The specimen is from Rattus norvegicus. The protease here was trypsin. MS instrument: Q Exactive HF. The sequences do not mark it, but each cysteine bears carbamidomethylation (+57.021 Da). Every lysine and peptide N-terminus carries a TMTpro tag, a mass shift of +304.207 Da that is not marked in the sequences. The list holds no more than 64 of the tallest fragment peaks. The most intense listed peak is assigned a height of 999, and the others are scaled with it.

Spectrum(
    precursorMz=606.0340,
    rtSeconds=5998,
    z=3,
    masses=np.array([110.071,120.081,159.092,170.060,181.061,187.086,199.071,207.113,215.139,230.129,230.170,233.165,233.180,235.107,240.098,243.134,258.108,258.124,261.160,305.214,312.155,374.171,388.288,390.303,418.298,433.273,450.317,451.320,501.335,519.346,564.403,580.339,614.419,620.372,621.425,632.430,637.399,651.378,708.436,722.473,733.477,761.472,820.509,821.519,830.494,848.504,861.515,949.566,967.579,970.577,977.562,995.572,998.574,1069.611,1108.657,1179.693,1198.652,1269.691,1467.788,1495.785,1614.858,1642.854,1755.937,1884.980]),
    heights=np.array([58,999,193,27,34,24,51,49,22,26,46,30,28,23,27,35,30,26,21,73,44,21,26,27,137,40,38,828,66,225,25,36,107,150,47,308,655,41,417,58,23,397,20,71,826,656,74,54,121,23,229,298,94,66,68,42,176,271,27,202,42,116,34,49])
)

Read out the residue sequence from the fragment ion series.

From precursor m/z 606.0340 and charge 3+, the neutral mass comes to 1815.080 Da.

y ions in order from the C-terminus, measured from water plus a proton (19.018):
y1 451.320: +432.302 = K(+304.21)
y2 637.399: +186.079 = W
y3 708.436: +71.037 = A
y4 821.519: +113.083 = L/I
Subtracting the last y ion from MH+: 994.57 = a stretch that the mass alone does not identify

b ladder from the N-terminus, baseline proton = 1.007:
b1 418.298: +417.291 = L/I with the terminal +304.21
b2 519.346: +101.048 = T
b3 632.430: +113.084 = L/I
b4 761.472: +129.042 = E
b5 848.504: +87.032 = S
b6 995.572: +147.068 = F
b7 1108.657: +113.085 = L/I
b8 1179.693: +71.036 = A
From the final b ion to the whole peptide (MH+ minus water): 618.38 = possibly K(+304.21) + W (order not shown)

The match is the peptide ITLESFLAWK. Its calculated mass is 1815.079 Da. The masses do not tell L from I, so that choice is not read from the ladders.

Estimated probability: 0.99
Peak annotations: 120.081 -> imm F; 451.320 -> y1+; 830.494 -> b5-H2O+; 848.504 -> b5+; 637.399 -> y2+; 708.436 -> y3+; 761.472 -> b4+; 632.430 -> b3+; 995.572 -> b6+; 977.562 -> b6-H2O+; 519.346 -> b2+; 159.092 -> imm W; 620.372 -> y2-NH3+; 418.298 -> b1+; 967.579 -> a6+; 614.419 -> b3-H2O+; 305.214 -> whole tag; 821.519 -> y4+; 1108.657 -> b7+; 501.335 -> b2-H2O+; 207.113 -> internal SF-CO; 1179.693 -> b8+; 243.134 -> internal LE; 233.165 -> internal FL-CO; 390.303 -> a1+; 230.129 -> internal AW-CO; 258.124 -> internal AW; 733.477 -> a4+; 235.107 -> internal SF; 215.139 -> internal TL; 261.160 -> internal FL; 820.509 -> a5+
Probable second peptide in the scan: QFAPIHAEAPEFIEMSVEQEILVTGIK/6 at m/z 606.67, with 564.403 -> y2+; 580.339 -> b2+; 621.425 -> y3+; 651.378 -> b3+; 722.473 -> y4+; 861.515 -> b5+; 998.574 -> b6+; 1069.611 -> b7+; 1198.652 -> b8+; 1269.691 -> b9+; 1495.785 -> b11+; 1642.854 -> b12+; 1755.937 -> b13+; 1884.980 -> b14+